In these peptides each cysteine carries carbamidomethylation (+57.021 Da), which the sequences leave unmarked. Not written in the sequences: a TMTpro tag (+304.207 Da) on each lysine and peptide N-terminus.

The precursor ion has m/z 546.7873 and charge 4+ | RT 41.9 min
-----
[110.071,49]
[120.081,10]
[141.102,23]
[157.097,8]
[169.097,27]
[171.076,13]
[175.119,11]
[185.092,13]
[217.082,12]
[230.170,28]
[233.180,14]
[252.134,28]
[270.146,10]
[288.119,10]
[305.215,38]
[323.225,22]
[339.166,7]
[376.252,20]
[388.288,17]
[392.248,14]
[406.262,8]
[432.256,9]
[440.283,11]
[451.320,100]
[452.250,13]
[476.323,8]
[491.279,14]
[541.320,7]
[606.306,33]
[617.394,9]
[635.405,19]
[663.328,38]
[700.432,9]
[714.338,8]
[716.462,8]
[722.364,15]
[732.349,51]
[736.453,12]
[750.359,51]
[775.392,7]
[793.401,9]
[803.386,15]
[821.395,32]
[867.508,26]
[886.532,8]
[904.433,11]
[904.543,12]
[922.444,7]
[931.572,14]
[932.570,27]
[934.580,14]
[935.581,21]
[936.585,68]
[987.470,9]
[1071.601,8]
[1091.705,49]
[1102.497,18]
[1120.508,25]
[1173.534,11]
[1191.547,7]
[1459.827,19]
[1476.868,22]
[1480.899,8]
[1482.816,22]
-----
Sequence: EGDGSATTDAAPATSPK [99%]
Modifications: only the fixed ones; Monoisotopic mass: 2183.1203 Da; Intensity explained: 44%; Bonds covered: 10 of 16; Order taken from the database: E1-G2, T8-A11, P12-A13, S15-P16
Peak assignments: internal PAT-H2O = 252.134, internal PAT = 270.146, internal TDA = 288.119, whole tag = 305.215, a1 = 406.262, y1 = 451.320, b2 = 491.279, b3 = 606.306, y3-H2O = 617.394, y3 = 635.405, b4 = 663.328, a5 = 722.364, b5-H2O = 732.349, y4 = 736.453, b5 = 750.359, a6 = 793.401, b6-H2O = 803.386, b6 = 821.395, y6-H2O = 886.532, b7-H2O = 904.433, y6 = 904.543, b7 = 922.444, b9-H2O = 1120.508, b10-H2O = 1191.547

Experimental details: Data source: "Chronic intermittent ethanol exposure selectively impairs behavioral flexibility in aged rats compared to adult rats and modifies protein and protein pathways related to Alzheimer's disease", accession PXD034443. Derived from Rattus norvegicus. Experimental condition: material: hippocampus; time: young adult (8 weeks old at start); tmt mix: ethanol gavage and water gavage rats; fraction: 12. Proteins were subjected to digestion with trypsin. Acquired on Q Exactive HF.